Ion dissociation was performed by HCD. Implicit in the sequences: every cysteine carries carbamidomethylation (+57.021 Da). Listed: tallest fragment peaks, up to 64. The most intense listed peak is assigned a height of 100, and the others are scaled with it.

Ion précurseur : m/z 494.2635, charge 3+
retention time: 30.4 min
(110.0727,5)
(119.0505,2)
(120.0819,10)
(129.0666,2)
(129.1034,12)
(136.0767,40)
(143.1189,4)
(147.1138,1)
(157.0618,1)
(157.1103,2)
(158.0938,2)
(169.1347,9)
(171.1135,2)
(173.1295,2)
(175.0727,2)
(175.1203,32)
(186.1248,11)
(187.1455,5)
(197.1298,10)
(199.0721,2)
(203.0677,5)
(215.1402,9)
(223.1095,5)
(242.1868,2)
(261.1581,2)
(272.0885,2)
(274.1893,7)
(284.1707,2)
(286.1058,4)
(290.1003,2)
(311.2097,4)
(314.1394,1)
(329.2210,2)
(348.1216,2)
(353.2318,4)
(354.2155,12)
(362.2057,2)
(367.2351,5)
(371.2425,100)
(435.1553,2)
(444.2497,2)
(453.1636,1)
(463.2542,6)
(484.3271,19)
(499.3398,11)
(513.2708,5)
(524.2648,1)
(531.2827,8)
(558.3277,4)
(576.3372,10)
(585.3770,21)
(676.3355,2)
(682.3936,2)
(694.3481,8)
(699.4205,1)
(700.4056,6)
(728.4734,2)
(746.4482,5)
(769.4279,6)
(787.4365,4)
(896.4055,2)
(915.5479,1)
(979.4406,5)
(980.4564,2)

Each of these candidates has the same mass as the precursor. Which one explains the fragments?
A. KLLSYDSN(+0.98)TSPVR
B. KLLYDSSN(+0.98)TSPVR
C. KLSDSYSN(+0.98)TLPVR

C, peptide KLSDSYSN(+0.98)TLPVR.

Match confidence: 99%
Fragment annotation: 175.1203 (y1); 274.1893 (y2); 371.2425 (y3); 186.1248 (y3^2+); 484.3271 (y4); 585.3770 (y5); 700.4056 (y6); 787.4365 (y7); 242.1868 (b2); 329.2210 (b3); 444.2497 (b4); 531.2827 (b5); 694.3481 (b6); 896.4055 (b8); 157.1103 (y1-H2O); 158.0938 (y1-NH3); 353.2318 (y3-H2O); 354.2155 (y3-NH3); 682.3936 (y6-H2O); 769.4279 (y7-H2O); 311.2097 (b3-H2O); 513.2708 (b5-H2O); 676.3355 (b6-H2O); 979.4406 (b9-H2O); 169.1347 (PV-CO internal); 175.0727 (SD-CO internal); 187.1455 (TL-CO internal); 197.1298 (PV internal); 203.0677 (SD internal); 215.1402 (TL internal); 272.0885 (SDS-H2O internal); 290.1003 (SDS internal); 453.1636 (SDSY internal); 136.0767 (Imm-Y)